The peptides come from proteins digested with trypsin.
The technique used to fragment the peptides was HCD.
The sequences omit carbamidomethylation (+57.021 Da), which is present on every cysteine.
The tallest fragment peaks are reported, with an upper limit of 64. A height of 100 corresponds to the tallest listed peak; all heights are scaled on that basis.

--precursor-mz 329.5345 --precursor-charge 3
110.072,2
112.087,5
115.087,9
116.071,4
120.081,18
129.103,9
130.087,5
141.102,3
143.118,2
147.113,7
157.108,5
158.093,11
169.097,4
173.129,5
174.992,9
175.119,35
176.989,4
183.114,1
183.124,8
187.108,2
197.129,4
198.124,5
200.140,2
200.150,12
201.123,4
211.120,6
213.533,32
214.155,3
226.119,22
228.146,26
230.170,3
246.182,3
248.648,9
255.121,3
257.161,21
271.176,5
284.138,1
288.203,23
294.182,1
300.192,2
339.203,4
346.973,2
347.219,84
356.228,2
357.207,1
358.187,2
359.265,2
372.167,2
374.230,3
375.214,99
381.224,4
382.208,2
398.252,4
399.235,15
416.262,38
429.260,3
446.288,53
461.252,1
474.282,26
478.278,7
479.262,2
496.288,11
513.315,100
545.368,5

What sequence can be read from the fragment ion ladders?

Charge 3+ and m/z 329.5345 put the neutral mass of the precursor at 985.582 Da.

For the y series, read from the C-terminus and start from water plus a proton (19.018):
y1 175.119: +156.101 = R
y2 288.203: +113.084 = L/I
y3 416.262: +128.059 = Q
y4 513.315: +97.053 = P
Gap from the last y ion to MH+: 473.27 = an unassigned stretch

b-ion ladder, read starting at the N-terminus, from a single proton (1.007):
b2 228.146: +227.139 = a gap, perhaps A + R, or L/I + N, or Q + V
b3 375.214: +147.068 = F
b4 474.282: +99.068 = V

Reading, N- to C-terminus: {227.139}FVPQLR (unresolved stretches are given as masses). L stands for leucine or isoleucine, which have the same mass.

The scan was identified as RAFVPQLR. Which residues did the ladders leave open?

- RA: calculated 227.138, observed 227.139
Whole peptide: calculated 985.582 Da, measured 985.582.

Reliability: 99%
Fragment matches: 513.315 [y4]; 375.214 [b3]; 347.219 [a3]; 446.288 [a4]; 416.262 [y3]; 175.119 [y1]; 228.146 [b2]; 474.282 [b4]; 288.203 [y2]; 226.119 [int. PQ]; 257.161 [y4++]; 120.081 [immonium F]; 399.235 [y3-NH3]; 200.150 [a2]; 158.093 [y1-NH3]; 496.288 [y4-NH3]; 248.648 [y4-NH3++]; 211.120 [b2-NH3]; 198.124 [int. PQ-CO]; 271.176 [y2-NH3]; 112.087 [immonium R-NH3]; 157.108 [y1-H2O]; 197.129 [int. VP]; 339.203 [int. PQL]; 398.252 [y3-H2O]; 358.187 [b3-NH3]; 357.207 [b3-H2O]